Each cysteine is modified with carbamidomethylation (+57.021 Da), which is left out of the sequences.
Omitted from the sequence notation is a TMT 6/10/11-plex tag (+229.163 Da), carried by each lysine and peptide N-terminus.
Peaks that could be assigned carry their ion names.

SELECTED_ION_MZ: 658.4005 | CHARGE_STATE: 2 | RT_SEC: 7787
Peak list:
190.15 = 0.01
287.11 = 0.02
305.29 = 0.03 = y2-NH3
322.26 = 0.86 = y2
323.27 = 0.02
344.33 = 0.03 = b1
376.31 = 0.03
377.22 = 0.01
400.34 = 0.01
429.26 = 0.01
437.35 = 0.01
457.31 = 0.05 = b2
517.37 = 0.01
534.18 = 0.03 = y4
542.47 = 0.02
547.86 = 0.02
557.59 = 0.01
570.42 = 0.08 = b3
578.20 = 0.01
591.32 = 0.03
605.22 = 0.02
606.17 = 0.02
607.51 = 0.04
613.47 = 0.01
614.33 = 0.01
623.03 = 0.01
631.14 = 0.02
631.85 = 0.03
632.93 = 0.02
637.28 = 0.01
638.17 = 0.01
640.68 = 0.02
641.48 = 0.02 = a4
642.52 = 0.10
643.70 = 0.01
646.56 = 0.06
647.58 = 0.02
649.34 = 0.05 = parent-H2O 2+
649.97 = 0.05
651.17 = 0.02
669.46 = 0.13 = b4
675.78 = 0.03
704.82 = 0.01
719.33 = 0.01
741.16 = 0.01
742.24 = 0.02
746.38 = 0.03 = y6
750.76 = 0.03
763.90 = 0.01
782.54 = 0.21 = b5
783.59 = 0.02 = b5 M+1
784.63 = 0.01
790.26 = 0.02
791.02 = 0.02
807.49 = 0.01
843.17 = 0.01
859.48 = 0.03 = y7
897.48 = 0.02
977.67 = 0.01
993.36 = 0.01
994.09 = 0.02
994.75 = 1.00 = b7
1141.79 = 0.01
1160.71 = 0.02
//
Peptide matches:
1) NILVLPN(deam)FR 0.99
Modifications: deamidation on N7
Chemical formula: C59[13C]4H103N14[15N]O15
Mass error: +0.1 ppm
Intensity explained: 71%
From protein: E3 ubiquitin-protein ligase HERC2 (PAPYR_6903, A0ABQ8UH86)
Position in protein: 106-114
Measured neutral mass: 1314.786 Da
Residues the ladder does not order: P6-N7, F8-R9

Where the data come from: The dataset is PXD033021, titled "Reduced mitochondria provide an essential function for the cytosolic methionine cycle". Sample organism: Paratrimastix pyriformis. Sample details: material: cells; tmt channels: differential centrifugation subcellular fractions (LOPIT). Protein cleavage by trypsin. Fragmentation by CID; spectra measured on Orbitrap Fusion. Fragment tolerance: 0.5 m/z.